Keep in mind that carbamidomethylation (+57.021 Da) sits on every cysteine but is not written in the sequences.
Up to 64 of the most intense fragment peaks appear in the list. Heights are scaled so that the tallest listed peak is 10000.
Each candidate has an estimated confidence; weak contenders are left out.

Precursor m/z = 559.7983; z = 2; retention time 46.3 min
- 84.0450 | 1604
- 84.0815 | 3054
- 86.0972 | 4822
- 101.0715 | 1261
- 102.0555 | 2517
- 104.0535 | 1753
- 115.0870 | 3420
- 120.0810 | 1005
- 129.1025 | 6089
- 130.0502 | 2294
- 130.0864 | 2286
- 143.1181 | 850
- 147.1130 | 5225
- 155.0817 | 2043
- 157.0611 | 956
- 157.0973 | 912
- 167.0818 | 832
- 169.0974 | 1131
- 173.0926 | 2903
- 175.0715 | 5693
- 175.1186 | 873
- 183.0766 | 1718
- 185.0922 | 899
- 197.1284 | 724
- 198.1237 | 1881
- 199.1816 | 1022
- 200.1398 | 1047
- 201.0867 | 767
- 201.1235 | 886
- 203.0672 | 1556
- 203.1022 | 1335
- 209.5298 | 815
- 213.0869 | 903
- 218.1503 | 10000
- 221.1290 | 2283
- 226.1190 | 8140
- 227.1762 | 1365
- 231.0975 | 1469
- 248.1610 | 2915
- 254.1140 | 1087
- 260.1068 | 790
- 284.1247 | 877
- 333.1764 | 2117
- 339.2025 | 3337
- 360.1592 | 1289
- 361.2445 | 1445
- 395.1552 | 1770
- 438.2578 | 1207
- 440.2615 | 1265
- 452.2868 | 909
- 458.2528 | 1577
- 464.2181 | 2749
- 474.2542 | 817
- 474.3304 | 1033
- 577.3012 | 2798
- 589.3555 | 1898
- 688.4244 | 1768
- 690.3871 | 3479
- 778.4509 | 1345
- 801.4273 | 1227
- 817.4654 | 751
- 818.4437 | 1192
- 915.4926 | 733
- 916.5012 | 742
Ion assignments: 147.1130 -> y1 | 248.1610 -> y2 | 361.2445 -> y3 | 474.3304 -> y4 | 589.3555 -> y5 | 688.4244 -> y6 | 817.4654 -> y7 | 201.0867 -> b2 | 129.1025 -> y1-H2O | 130.0864 -> y1-NH3 | 183.0766 -> b2-H2O | 284.1247 -> b3-H2O | 102.0555 -> a1 | 173.0926 -> a2 | 84.0450 -> Imm-E-H2O | 84.0815 -> Imm-K-NH3 | 86.0972 -> Imm-L/I
Interpretation: EATEVDLLTK - 0.99
Modifications: none
Elemental formula: C48H83N11O19
Monoisotopic mass: 1117.5867 Da
Share of listed intensity explained: 32%
Backbone bonds with an ion: 8 of 9
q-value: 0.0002
Taxon: Felis catus
Observed mass: 1117.582 Da

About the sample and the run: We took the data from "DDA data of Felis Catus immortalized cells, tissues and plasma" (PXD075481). The sample comes from Felis catus. Protein cleavage by trypsin. Fragmentation was carried out by HCD, with Q Exactive HF as the instrument.